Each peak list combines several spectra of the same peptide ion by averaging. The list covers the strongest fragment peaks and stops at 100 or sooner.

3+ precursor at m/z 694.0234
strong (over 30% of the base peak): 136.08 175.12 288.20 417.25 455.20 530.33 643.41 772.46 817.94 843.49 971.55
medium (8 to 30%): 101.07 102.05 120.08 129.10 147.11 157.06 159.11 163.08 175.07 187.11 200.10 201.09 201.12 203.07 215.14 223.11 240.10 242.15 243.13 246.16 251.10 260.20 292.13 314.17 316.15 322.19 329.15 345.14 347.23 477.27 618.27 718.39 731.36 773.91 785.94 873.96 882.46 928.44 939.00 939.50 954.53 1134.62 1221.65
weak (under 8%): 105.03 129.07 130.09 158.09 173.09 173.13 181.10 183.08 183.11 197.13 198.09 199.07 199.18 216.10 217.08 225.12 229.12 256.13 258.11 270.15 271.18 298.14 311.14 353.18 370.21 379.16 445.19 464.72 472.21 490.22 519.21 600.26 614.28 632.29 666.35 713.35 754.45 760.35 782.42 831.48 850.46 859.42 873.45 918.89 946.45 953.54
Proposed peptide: VSSSEQLQSYQAEIIELR
Confidence in the match: 99%
Other contenders: none found
Modified residues: none | Chemical formula: C89H146N24O33 | Calculated mass: 2079.0484 Da | Backbone bonds with an ion: 14 of 17 | Order not shown by the fragments: V1-S2, S3-E5
Interpreted peaks:
m/z 101.07: imm(Q)
m/z 102.05: imm(E)
m/z 136.08: imm(Y)
m/z 157.06: SS-H2O internal
m/z 158.09: y1-NH3
m/z 159.11: a2
m/z 173.09: AE-CO internal
m/z 175.07: SS internal
m/z 175.12: y1
m/z 183.08: AE-H2O internal
m/z 187.11: b2
m/z 198.09: QS-H2O internal
m/z 199.07: SE-H2O internal
m/z 200.10: QA internal
m/z 201.09: AE internal
m/z 215.14: EI-CO internal
m/z 216.10: QS internal
m/z 217.08: SE internal
m/z 223.11: SY-CO internal
m/z 225.12: EI-H2O internal
m/z 240.10: EQ-H2O internal
m/z 242.15: QL internal
m/z 243.13: EI internal
m/z 251.10: SY internal
m/z 256.13: b3-H2O
m/z 258.11: EQ internal
m/z 271.18: y2-NH3
m/z 288.20: y2
m/z 292.13: YQ internal
m/z 311.14: QAE-H2O internal
m/z 314.17: AEI internal
m/z 329.15: QAE internal
m/z 345.14: SEQ internal
m/z 370.21: QLQ internal
m/z 379.16: QSY internal
m/z 417.25: y3
m/z 472.21: b5-H2O
m/z 477.27: y8-H2O++
m/z 490.22: b5
m/z 530.33: y4
m/z 600.26: b6-H2O
m/z 618.27: b6
m/z 643.41: y5
m/z 666.35: y11-H2O++
m/z 713.35: b7-H2O
m/z 731.36: b7
m/z 754.45: y6-H2O
m/z 772.46: y6
m/z 843.49: y7
m/z 859.42: b8
m/z 928.44: b9-H2O
m/z 946.45: b9
m/z 953.54: y8-H2O
m/z 954.53: y8-NH3
m/z 971.55: y8
m/z 1134.62: y9
m/z 1221.65: y10

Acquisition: Species sampled: Homo sapiens. Tandem mass spectra were obtained by HCD.